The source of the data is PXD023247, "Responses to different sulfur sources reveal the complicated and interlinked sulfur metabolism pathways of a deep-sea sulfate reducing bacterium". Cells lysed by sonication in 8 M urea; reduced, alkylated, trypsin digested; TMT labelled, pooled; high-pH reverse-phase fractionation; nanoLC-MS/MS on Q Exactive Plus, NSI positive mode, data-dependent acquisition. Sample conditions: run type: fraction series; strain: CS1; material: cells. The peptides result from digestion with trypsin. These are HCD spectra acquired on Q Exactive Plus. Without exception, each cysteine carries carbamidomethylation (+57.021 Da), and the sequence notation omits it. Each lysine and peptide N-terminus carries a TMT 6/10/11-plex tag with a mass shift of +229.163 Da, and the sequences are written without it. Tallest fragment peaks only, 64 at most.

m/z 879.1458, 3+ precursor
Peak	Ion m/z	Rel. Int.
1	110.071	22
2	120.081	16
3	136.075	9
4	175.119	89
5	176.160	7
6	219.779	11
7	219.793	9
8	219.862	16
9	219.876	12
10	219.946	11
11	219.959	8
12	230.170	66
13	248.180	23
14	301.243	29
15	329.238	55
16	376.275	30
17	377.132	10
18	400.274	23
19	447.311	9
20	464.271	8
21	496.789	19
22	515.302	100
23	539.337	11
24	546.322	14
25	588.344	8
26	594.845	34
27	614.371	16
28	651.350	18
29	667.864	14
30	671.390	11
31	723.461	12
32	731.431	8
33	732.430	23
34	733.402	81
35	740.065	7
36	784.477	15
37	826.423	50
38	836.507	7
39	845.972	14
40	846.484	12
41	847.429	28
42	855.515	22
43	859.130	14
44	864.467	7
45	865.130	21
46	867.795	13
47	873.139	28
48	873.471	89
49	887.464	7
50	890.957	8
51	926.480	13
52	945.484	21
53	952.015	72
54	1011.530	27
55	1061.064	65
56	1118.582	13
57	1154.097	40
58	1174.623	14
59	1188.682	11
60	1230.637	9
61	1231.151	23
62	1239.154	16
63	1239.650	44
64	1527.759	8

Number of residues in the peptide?
The peptide is 22 residues long.

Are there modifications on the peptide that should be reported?
Negative.

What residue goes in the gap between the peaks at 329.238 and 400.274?
Delta = 71.036; match: alanine (A) (residue mass 71.037).

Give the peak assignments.
110.071 → imm. H
175.119 → y1
230.170 → tag ion
301.243 → a1
329.238 → b1
400.274 → b2
496.789 → b8++
515.302 → b3
546.322 → b9++
614.371 → b4
651.350 → y11++
667.864 → b11++
671.390 → b5
733.402 → y6
784.477 → b6
845.972 → b14++
855.515 → b7
873.139 → precursor-H2O+++
873.471 → precursor-NH3+++
890.957 → y15++
926.480 → y16++
945.484 → y8
952.015 → b16++
1011.530 → y18++
1061.064 → y19++
1118.582 → y20++
1154.097 → y21++
1174.623 → b20++
1231.151 → b21++
1527.759 → y13-NH3

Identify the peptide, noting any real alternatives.
VADVGIAHVNEVTRPDNLSMIR
Conf.: confident, 99%

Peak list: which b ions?
b1, b2, b3, b4, b5, b6, b7, b8, b9, b11, b14, b16, b20 and b21.